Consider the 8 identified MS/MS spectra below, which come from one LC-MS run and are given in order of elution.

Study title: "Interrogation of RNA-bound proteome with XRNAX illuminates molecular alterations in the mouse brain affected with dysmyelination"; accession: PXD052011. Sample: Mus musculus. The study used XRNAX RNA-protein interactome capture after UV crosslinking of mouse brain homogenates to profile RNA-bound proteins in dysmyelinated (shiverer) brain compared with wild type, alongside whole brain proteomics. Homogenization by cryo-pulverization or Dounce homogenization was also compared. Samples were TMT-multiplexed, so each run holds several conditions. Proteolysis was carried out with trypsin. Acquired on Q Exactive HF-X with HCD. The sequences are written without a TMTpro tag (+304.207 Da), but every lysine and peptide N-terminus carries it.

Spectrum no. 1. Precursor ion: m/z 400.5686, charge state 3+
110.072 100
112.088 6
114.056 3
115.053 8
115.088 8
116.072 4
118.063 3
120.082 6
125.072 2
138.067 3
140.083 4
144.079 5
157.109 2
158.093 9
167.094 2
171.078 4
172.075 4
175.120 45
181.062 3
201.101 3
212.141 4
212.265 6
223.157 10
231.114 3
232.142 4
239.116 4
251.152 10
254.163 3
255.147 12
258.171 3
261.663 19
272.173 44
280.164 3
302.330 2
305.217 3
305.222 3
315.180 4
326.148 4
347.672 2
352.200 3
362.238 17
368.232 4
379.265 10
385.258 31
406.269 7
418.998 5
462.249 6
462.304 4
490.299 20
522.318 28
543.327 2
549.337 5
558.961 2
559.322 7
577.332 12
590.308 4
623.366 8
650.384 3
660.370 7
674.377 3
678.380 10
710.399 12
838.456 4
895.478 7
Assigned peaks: imm H 110.072; y1 175.120; y2 272.173; y3 385.258; y4 522.318; b2 490.299; y4++ 261.663; b1 362.238; y2-NH3 255.147; y6 710.399; b3 577.332; int HL-CO 223.157; int HL 251.152; b4 678.380; y1-NH3 158.093; y5 623.366; b3-H2O 559.322; b4-H2O 660.370; imm R-NH3 112.088; a3 549.337; y7 838.456; a2 462.304; int STH 326.148; y3-NH3 368.232; int TH 239.116; tag ion 305.217; a4 650.384; y2-H2O 254.163; int THL 352.200; y1-H2O 157.109
Best match: GQSTHLPR
Conf.: firm
Measured neutral mass: 1198.684 Da | Residues whose order the peaks leave open: none

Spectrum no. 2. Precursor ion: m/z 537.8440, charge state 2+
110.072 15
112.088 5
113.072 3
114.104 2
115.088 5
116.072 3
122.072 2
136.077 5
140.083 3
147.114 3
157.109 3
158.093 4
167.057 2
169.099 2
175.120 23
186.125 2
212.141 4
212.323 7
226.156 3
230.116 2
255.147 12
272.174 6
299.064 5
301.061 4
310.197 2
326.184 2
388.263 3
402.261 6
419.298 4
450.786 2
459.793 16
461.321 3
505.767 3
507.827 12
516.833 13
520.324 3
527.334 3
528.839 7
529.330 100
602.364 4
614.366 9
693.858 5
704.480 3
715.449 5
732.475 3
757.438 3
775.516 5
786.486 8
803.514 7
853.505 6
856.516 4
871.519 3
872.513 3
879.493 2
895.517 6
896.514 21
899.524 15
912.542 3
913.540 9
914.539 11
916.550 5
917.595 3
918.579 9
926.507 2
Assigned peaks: prec-NH3++ 529.330; y1 175.120; y2-NH3 255.147; y6 614.366; b5-NH3 786.486; prec-H2O++ 528.839; b5 803.514; y2 272.174; b5++ 402.261; a5 775.516; imm R-NH3 112.088; b4-NH3 715.449; y1-NH3 158.093; b3-NH3 602.364; b4 732.475; a4 704.480; y5 527.334; y1-H2O 157.109; b1 461.321; b6++ 450.786; int AP 169.099; y3-NH3 326.184
Best match: RSALAPR
Conf.: good
Measured neutral mass: 1073.673 Da | Residues whose order the peaks leave open: A3-L4

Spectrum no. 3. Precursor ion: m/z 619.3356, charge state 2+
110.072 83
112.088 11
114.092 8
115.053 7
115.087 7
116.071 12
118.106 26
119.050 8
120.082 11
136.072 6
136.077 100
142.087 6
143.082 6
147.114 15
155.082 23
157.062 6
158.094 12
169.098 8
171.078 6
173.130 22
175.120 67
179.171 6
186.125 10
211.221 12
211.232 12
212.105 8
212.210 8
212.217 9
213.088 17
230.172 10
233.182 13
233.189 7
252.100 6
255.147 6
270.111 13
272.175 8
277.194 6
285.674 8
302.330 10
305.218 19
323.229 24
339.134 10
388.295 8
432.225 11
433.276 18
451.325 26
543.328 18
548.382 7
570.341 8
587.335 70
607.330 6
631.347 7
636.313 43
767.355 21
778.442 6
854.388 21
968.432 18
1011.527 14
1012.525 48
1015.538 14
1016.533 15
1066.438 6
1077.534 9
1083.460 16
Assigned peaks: prec-CH4SO++ 587.335; y1 175.120; y5-CH4SO 543.328; y1-NH3 158.094; imm R-NH3 112.088; b4 631.347; y5 607.330
Best match: GGPDTLAM[+15.9949]R
Conf.: good
Measured neutral mass: 1236.657 Da | Residues whose order the peaks leave open: G1-D4, T5-M8

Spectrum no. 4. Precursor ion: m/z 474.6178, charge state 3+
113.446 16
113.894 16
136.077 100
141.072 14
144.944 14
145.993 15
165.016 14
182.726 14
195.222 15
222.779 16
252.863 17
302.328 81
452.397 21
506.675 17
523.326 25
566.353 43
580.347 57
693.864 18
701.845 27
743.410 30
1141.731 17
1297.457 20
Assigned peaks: imm Y 136.077; b3 580.347; y2 566.353; b4 743.410; b2 523.326
Best match: FAGYIDK
Conf.: good
Measured neutral mass: 1420.832 Da | Residues whose order the peaks leave open: F1-A2, D6-K7

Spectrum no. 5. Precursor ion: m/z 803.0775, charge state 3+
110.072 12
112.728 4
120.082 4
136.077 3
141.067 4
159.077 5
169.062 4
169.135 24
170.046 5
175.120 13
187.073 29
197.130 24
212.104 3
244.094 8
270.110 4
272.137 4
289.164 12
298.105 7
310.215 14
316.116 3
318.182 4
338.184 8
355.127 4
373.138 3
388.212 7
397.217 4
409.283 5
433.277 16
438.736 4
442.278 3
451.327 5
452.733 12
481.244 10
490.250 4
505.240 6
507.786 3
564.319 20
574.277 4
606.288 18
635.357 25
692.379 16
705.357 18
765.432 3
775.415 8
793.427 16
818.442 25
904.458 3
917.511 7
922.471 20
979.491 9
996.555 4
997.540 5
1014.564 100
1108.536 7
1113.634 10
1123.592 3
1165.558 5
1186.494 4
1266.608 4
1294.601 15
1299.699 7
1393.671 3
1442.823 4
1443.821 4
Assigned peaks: y9 1014.564; int EG 187.073; y7 818.442; b3 635.357; int VP 197.130; int VP-CO 169.135; b2 564.319; b6 922.471; y5 606.288; y6 705.357; b5 793.427; b4 692.379; b1 433.277; b10 1294.601; int PVL 310.215; y1 175.120; y2 289.164; y10 1113.634; b7 979.491; b5-H2O 775.415; int EN 244.094; y8 917.511; b8 1108.536; y12 1299.699; int EGE-H2O 298.105; y4 505.240; int GT 159.077; b9 1165.558; y9-NH3 997.540; int VPVL 409.283; y2-NH3 272.137; int GT-H2O 141.067; y9-H2O 996.555; int EG-H2O 169.062; a10 1266.608; int EGE 316.116; int EGEG 373.138; a5 765.432; b6-H2O 904.458; b11 1393.671; y9++ 507.786
Best match: QMAGTEGEGEVPVLVTSENR
Conf.: firm
Measured neutral mass: 2406.211 Da | Residues whose order the peaks leave open: S17-E18

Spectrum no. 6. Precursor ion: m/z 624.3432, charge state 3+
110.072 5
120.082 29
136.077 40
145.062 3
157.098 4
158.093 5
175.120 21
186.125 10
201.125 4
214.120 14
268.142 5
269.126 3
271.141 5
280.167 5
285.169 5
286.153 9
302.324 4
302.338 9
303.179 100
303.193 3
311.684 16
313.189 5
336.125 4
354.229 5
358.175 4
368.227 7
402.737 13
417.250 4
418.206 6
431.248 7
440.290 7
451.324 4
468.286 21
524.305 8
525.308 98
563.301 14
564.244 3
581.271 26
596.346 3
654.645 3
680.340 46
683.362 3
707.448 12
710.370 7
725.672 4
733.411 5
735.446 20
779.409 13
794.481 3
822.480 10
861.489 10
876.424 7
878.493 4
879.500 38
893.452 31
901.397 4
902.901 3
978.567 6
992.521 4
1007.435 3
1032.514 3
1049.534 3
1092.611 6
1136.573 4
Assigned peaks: y2 303.179; b2 525.308; y5 680.340; imm Y 136.077; b6 879.500; y7 893.452; y4 581.271; b1 468.286; y1 175.120; b4 735.446; int VN 214.120; y6 779.409; a4 707.448; int VN-CO 186.125; b6-H2O 861.489; b5 822.480; y2-NH3 286.153; y7-NH3 876.424; a1 440.290; y3 418.206; b8 1092.611; b7 978.567; int VNV 313.189; int GVN 271.141; y2-H2O 285.169; y1-NH3 158.093; int SGVN 358.175; int GV 157.098; y10 1136.573; y8 992.521; int LS 201.125; int SG 145.062; y9-NH3 1032.514; y4-NH3 564.244; y9 1049.534; a5 794.481
Best match: YGPLSGVNVVYDQR
Conf.: firm
Measured neutral mass: 1870.008 Da | Residues whose order the peaks leave open: P3-L4

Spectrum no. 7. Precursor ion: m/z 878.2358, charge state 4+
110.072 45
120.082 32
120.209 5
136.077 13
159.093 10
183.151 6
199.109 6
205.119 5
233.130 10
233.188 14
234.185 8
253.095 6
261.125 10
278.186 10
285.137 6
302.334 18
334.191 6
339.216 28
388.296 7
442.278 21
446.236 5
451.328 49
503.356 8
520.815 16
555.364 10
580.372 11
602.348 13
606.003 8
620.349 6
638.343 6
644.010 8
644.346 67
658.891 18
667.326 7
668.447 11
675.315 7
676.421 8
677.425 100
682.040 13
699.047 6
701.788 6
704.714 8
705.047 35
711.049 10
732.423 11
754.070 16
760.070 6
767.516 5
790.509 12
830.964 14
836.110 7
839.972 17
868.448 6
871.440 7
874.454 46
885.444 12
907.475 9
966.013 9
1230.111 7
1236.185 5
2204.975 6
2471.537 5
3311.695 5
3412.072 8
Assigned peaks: y3 677.425; b11+++ 644.346; y1 451.328; b17+++ 874.454; imm H 110.072; imm F 120.082; y3++ 339.216; b6++ 658.891; b9++ 839.972; b4++ 520.815; b9-H2O++ 830.964; b12+++ 682.040; imm Y 136.077; b5++ 602.348; y4 790.509; y2 580.372; b7++ 732.423; b13+++ 711.049; b18+++ 907.475; b11++ 966.013; b10+++ 606.003; b16+++ 836.110; int HD 253.095; b14+++ 760.070
Best match: KGMDYLFSQHDLSFLDDVIPEK
Conf.: firm
Measured neutral mass: 3508.914 Da | Residues whose order the peaks leave open: K1-D4, S8-Q9, L15-D16

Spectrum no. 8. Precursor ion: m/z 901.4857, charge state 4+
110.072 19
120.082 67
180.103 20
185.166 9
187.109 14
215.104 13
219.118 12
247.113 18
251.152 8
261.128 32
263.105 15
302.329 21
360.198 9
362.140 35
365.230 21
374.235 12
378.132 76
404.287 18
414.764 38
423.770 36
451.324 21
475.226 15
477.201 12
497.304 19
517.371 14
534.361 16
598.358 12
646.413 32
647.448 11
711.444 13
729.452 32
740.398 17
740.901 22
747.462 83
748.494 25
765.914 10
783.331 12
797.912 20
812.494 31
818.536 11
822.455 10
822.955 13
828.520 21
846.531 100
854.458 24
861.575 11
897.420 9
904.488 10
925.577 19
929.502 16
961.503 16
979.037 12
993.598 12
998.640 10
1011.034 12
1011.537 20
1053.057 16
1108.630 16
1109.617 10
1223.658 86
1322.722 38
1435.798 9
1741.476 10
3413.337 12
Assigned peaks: b5 846.531; b8 1223.658; b4 747.462; int FDD 378.132; imm F 120.082; b9 1322.722; int M[+15.9949]VD 362.140; int IM[+15.9949] 261.128; b3 646.413; b4-H2O 729.452; y4 812.494; y4-CH4SO 748.494; y13++ 854.458; y11++ isotope 740.901; y1 451.324; b5-H2O 828.520; y16++ isotope 1011.537; y12++ 797.912; imm H 110.072; y5 925.577; b1 404.287; int M[+15.9949]V 247.113; y11++ 740.398; y15-CH4SO++ 929.502; y2-CH4SO 534.361; b7 1108.630; y15++ 961.503; int DVIM[+15.9949] 475.226; int FD 263.105; int DV-CO 187.109; b2 517.371; y3 711.444; y13-CH4SO++ isotope 822.955; int DV 215.104; y16++ 1011.034; y2 598.358; b6 993.598; int VFDD 477.201; y16-CH4SO++ 979.037; int M[+15.9949]V-CO 219.118; y3-CH4SO 647.448; a5 818.536; y5-CH4SO 861.575; y6-CH4SO 998.640; y12-CH4SO++ 765.914; y13-CH4SO++ 822.455; int VIM[+15.9949] 360.198; b10 1435.798; int HL 251.152
Best match: VLETVFDDVIM[+15.9949]VDVLDSGDSAHLTLM[+15.9949]K
Conf.: firm
Measured neutral mass: 3601.914 Da | Residues whose order the peaks leave open: D13-V14, S17-H22